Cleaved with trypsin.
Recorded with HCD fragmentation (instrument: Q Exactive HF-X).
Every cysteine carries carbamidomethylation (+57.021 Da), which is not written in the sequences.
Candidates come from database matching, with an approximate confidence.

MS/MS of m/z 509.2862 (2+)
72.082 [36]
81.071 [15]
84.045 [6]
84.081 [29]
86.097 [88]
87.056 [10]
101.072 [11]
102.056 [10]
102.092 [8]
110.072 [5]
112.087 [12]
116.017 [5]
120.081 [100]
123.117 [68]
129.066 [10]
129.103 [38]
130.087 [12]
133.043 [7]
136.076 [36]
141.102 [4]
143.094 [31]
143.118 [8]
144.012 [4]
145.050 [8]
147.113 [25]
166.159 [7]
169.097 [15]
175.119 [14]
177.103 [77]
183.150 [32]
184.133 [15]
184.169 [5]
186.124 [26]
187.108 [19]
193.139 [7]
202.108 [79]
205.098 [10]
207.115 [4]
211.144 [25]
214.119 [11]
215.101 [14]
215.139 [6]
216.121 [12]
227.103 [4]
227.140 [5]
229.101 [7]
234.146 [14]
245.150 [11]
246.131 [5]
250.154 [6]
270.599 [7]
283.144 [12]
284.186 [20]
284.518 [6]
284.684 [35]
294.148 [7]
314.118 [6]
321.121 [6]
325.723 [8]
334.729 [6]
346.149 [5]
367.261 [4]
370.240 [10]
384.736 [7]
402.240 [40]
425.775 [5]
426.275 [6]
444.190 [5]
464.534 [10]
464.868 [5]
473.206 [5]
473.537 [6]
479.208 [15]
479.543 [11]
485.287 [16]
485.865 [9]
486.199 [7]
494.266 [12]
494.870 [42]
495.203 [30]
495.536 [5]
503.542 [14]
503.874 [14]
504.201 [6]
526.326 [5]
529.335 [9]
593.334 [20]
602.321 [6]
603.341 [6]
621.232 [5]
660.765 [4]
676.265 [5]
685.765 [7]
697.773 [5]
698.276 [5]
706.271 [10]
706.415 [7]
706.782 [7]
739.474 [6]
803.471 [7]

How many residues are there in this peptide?
Residue count: 9.

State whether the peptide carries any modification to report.
Yes, it has oxidation on M8.

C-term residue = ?
Lysine, written K.

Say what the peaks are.
147.113 [y1]; 294.148 [y2]; 494.266 [y4]; 593.334 [y5]; 706.415 [y6]; 803.471 [y7]; 402.240 [y7(2+)]; 215.101 [b2]; 129.103 [y1-18]; 130.087 [y1-17]; 529.335 [y5-64]; 739.474 [y7-64]; 370.240 [y7-64(2+)]; 187.108 [a2]; 72.082 [imm. V]; 84.081 [imm. K-17]; 86.097 [imm. L/I]

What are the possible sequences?
  VDPLVSLM[+15.9949]K: 99%

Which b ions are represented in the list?
b2.

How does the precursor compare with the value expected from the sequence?
The expected m/z is 509.2861, making the error +0.2 ppm.

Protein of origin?
AAA+ ATPase domain-containing protein (Esi_0031_0072, D8LKV9), residues 123 to 131.